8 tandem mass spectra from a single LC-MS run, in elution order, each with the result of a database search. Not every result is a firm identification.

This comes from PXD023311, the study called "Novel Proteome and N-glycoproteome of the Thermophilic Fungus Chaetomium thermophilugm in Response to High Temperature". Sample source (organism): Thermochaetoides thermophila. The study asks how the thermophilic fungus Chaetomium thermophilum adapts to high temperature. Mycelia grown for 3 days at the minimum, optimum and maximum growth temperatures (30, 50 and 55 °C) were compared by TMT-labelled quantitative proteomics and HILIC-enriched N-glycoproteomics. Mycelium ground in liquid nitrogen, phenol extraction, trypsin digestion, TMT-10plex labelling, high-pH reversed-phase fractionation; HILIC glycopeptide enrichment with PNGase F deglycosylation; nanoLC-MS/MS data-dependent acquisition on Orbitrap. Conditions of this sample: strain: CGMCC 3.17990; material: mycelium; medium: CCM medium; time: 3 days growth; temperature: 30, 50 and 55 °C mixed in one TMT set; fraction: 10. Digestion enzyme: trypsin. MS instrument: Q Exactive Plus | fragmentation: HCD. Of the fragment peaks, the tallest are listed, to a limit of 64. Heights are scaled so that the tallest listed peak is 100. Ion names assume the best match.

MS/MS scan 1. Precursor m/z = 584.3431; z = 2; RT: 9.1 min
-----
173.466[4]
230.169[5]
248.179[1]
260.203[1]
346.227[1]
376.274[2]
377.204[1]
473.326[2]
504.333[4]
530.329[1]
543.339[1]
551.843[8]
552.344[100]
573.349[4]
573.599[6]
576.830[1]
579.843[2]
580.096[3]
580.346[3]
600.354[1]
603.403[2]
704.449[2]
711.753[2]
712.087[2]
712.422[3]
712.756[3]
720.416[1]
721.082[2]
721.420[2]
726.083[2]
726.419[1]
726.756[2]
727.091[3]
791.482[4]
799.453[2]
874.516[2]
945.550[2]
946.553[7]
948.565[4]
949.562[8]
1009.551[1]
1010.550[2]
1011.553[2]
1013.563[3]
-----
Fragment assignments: 230.169 tag ion, 376.274 y1, 377.204 b1, 504.333 y3, 552.344 precursor-CH4SO++, 600.354 b4-CH4SO, 603.403 y4, 704.449 y5, 791.482 y6
Peptide matches:
- [+229.1629]-M[+15.9949]STVGAK[+229.1629] | 80%
- [+229.1629]-M[+15.9949]STGAVK[+229.1629] | 10%
More than one peptide fits the precursor and some of the fragments.
Observed mass: 1166.672 Da

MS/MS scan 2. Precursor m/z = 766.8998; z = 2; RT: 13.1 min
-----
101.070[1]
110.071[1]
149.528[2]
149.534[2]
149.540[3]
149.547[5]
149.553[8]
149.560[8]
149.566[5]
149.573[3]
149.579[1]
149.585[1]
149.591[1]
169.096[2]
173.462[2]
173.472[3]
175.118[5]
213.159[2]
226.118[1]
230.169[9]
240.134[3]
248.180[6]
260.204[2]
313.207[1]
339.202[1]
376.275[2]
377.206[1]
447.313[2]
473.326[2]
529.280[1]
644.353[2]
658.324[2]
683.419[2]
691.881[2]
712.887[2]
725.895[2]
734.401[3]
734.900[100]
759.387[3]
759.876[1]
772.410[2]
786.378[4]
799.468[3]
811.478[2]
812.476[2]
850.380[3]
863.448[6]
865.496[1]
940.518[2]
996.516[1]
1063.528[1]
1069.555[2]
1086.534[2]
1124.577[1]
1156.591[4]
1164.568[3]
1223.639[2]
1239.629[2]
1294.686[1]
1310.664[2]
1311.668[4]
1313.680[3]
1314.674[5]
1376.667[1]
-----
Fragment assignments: 101.070 immonium Q, 175.118 y1, 230.169 tag ion, 377.206 b1, 529.280 b3-CH4SO, 658.324 b4-CH4SO, 683.419 y6, 734.900 precursor-CH4SO++, 786.378 b5-CH4SO, 811.478 y7, 850.380 b5, 940.518 y8, 996.516 b7-CH4SO, 1069.555 y9, 1124.577 b8-CH4SO, 1156.591 y10, 1223.639 b9-CH4SO, 1294.686 b10-CH4SO
Peptide matches:
- [+229.1629]-M[+15.9949]SEEQPLQVAR | 90%
Modifications: a TMT 6/10/11-plex tag on the N-terminus and oxidation on M1; Theoretical neutral mass: 1531.7867 Da; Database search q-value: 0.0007; Observed mass: 1531.785 Da; Order not shown by the fragments: P6-A10

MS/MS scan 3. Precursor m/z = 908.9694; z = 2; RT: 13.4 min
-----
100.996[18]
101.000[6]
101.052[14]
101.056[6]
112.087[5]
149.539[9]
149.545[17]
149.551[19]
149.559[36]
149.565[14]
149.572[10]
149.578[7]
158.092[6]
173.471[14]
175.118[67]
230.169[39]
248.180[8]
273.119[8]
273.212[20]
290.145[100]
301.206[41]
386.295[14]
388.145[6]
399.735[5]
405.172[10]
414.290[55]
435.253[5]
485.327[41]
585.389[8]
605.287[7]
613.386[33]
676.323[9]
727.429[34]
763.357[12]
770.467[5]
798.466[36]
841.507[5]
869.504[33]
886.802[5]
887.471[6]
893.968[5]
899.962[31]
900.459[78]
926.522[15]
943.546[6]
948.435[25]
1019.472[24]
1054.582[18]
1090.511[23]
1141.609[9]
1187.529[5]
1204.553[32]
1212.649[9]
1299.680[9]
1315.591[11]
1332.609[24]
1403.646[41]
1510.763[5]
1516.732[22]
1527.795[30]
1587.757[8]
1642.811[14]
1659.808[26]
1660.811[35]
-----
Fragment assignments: 112.087 immonium R-NH3, 158.092 y1-NH3, 175.118 y1, 230.169 tag ion, 273.119 y2-NH3, 273.212 a1, 290.145 y2, 301.206 b1, 386.295 a2, 388.145 y3-NH3, 405.172 y3, 414.290 b2, 485.327 b3, 585.389 a4, 605.287 y5, 613.386 b4, 676.323 y6, 727.429 b5, 763.357 y7, 770.467 a6, 798.466 b6, 841.507 a7, 869.504 b7, 899.962 precursor-H2O++, 900.459 precursor-NH3++, 926.522 b8, 948.435 y9, 1019.472 y10, 1054.582 b9, 1090.511 y11, 1141.609 b10, 1187.529 y12-NH3, 1204.553 y12, 1212.649 b11, 1299.680 b12, 1315.591 y13-NH3, 1332.609 y13, 1403.646 y14, 1510.763 b14-NH3, 1516.732 y15, 1527.795 b14, 1642.811 b15
Peptide matches:
- [+229.1629]-ALAQNAAGQSASIDDR | 99%
Modifications: a TMT 6/10/11-plex tag on the N-terminus; Theoretical neutral mass: 1815.9278 Da; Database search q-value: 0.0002; Observed mass: 1815.924 Da; Order not shown by the fragments: none

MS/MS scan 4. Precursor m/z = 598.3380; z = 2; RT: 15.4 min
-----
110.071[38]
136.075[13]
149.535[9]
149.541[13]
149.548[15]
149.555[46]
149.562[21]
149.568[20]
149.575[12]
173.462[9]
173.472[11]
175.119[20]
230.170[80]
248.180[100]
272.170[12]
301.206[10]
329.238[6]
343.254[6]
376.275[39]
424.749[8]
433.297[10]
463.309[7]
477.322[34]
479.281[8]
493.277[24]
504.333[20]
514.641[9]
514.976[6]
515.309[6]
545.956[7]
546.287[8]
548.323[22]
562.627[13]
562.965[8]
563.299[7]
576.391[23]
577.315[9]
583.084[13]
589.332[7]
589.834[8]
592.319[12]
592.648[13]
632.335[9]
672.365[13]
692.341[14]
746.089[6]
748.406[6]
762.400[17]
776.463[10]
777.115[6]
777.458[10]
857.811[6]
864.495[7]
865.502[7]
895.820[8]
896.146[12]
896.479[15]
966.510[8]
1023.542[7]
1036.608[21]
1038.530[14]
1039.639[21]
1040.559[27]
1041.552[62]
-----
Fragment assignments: 230.170 tag ion, 301.206 b1, 376.275 y1, 433.297 y2, 504.333 y3, 577.315 b3, 589.332 precursor-H2O++, 589.834 precursor-H2O++ iso1, 692.341 b4, 748.406 y5
Peptide matches:
- [+229.1629]-AFEDAGK[+229.1629] | 90%
Modifications: a TMT 6/10/11-plex tag on the N-terminus and a TMT 6/10/11-plex tag on K7; Theoretical neutral mass: 1194.6650 Da; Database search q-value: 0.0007; Observed mass: 1194.661 Da; Order not shown by the fragments: none

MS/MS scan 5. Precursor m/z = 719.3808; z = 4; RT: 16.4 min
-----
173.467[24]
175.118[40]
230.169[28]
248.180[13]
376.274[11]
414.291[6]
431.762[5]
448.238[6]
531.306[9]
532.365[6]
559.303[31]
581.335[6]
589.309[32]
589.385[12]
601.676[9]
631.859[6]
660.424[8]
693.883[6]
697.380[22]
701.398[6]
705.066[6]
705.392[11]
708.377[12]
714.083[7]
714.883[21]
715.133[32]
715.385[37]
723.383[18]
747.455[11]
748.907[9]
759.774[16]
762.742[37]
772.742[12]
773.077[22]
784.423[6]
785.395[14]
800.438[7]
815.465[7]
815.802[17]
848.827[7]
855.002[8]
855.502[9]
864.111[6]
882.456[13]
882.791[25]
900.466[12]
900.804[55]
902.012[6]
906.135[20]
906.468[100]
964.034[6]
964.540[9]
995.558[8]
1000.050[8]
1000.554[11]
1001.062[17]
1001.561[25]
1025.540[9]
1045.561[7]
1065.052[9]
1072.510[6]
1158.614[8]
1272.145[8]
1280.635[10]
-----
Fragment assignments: 175.118 y1, 230.169 tag ion, 531.306 y6++, 559.303 b5, 589.309 y4, 601.676 y11+++, 697.380 y14+++, 714.883 precursor-H2O++++, 715.133 precursor-NH3++++, 715.385 b11++, 723.383 y10++, 762.742 b17+++, 772.742 y16+++, 773.077 y16+++ iso1, 785.395 b7, 800.438 b18+++, 900.804 b20+++, 902.012 y11++, 1045.561 y14++, 1072.510 b10, 1158.614 y16++
Peptide matches:
- [+229.1629]-GGSGAPETGEK[+229.1629]PASEK[+229.1629]DLWDR | 90%
Modifications: a TMT 6/10/11-plex tag on the N-terminus, a TMT 6/10/11-plex tag on K11 and a TMT 6/10/11-plex tag on K16; Theoretical neutral mass: 2873.5128 Da; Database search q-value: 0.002; Observed mass: 2873.494 Da; Order not shown by the fragments: G1-A5, P6-E7, T8-E10, P12-E15, K16-D17, W19-D20

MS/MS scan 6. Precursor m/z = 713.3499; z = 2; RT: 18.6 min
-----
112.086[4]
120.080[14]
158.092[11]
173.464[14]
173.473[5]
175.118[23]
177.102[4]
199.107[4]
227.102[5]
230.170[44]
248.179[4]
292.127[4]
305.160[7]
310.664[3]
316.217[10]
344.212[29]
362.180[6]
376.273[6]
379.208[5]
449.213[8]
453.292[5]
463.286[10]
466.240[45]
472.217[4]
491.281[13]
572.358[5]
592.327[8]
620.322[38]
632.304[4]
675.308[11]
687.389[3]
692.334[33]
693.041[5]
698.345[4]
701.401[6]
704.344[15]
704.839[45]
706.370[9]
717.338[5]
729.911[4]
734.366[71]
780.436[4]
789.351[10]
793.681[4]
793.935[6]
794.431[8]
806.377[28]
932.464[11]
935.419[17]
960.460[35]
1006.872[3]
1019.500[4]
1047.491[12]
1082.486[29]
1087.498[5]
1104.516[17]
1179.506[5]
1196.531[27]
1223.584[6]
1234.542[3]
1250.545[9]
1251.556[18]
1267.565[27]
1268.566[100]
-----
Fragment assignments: 112.086 immonium R-NH3, 120.080 immonium F, 158.092 y1-NH3, 175.118 y1, 199.107 internal-PE-CO, 227.102 internal-PE, 230.170 tag ion, 292.127 internal-SGF, 305.160 y2-NH3, 316.217 a1, 344.212 b1, 362.180 y3-NH3, 379.208 y3, 449.213 y4-NH3, 463.286 a2, 466.240 y4, 491.281 b2, 592.327 a3, 620.322 b3, 675.308 y6-NH3, 692.334 y6, 704.344 precursor-H2O++, 704.839 precursor-NH3++, 706.370 a4, 717.338 b4-NH3, 734.366 b4, 789.351 y7-NH3, 806.377 y7, 932.464 a6, 935.419 y8, 960.460 b6, 1019.500 a7, 1047.491 b7, 1082.486 y9, 1104.516 b8
Peptide matches:
- [+229.1629]-NFENPESGFR | 99%
Modifications: a TMT 6/10/11-plex tag on the N-terminus; Theoretical neutral mass: 1424.6887 Da; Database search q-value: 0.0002; Observed mass: 1424.685 Da; Order not shown by the fragments: P5-E6

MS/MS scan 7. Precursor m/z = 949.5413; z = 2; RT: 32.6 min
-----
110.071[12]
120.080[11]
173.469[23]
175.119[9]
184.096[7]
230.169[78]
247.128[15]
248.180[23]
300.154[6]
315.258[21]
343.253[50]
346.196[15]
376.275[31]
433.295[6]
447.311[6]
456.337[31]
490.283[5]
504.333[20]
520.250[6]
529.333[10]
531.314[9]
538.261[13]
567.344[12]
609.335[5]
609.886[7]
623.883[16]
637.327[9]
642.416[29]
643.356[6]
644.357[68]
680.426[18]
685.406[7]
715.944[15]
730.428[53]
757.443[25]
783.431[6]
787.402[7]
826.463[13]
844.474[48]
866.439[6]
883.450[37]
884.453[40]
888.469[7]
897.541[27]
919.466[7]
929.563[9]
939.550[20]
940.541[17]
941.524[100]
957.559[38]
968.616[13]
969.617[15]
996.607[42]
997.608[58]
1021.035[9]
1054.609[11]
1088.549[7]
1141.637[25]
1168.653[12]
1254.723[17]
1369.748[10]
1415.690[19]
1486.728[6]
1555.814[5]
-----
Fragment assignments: 230.169 tag ion, 315.258 a1, 343.253 b1, 376.275 y1, 504.333 y2, 529.333 b2, 644.357 b3, 730.428 y4, 757.443 b4, 826.463 b5-H2O, 844.474 b5, 929.563 a6, 939.550 b6-H2O, 940.541 precursor-H2O++, 941.524 y6, 957.559 b6, 1054.609 b7, 1141.637 y8, 1168.653 b8, 1254.723 y9, 1369.748 y10, 1555.814 y11
Peptide matches:
- [+229.1629]-LWDISLPNPEQK[+229.1629] | 99%
Modifications: a TMT 6/10/11-plex tag on the N-terminus and a TMT 6/10/11-plex tag on K12; Theoretical neutral mass: 1897.0715 Da; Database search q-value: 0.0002; Observed mass: 1897.068 Da; Order not shown by the fragments: P9-E10

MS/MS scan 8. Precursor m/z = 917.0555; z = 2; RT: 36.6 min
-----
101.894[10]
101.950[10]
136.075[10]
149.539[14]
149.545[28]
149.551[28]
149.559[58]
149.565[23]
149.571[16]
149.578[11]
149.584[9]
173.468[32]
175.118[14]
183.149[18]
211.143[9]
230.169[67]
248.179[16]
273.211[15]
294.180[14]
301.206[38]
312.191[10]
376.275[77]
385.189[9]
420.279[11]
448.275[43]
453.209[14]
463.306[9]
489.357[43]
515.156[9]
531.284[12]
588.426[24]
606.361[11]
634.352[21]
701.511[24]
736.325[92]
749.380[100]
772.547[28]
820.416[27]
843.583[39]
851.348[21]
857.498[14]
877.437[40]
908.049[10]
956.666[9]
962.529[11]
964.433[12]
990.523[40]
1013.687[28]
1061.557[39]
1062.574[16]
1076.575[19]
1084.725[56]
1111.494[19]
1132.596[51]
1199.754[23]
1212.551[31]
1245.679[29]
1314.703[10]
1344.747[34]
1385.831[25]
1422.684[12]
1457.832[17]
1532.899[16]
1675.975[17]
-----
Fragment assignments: 230.169 tag ion, 273.211 a1, 301.206 b1, 376.275 y1, 420.279 a2, 448.275 b2, 489.357 y2, 588.426 y3, 606.361 a3, 634.352 b3, 701.511 y4, 749.380 b4, 772.547 y5, 820.416 b5, 843.583 y6, 877.437 b6, 908.049 precursor-H2O++, 956.666 y7, 962.529 a7, 990.523 b7, 1013.687 y8, 1061.557 b8, 1084.725 y9, 1132.596 b9, 1199.754 y10, 1245.679 b10, 1344.747 b11, 1385.831 y11, 1457.832 b12, 1532.899 y12
Peptide matches:
- [+229.1629]-AFWDAGLAALVLK[+229.1629] | 99%
Modifications: a TMT 6/10/11-plex tag on the N-terminus and a TMT 6/10/11-plex tag on K13; Theoretical neutral mass: 1832.0966 Da; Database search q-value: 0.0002; Observed mass: 1832.096 Da; Order not shown by the fragments: none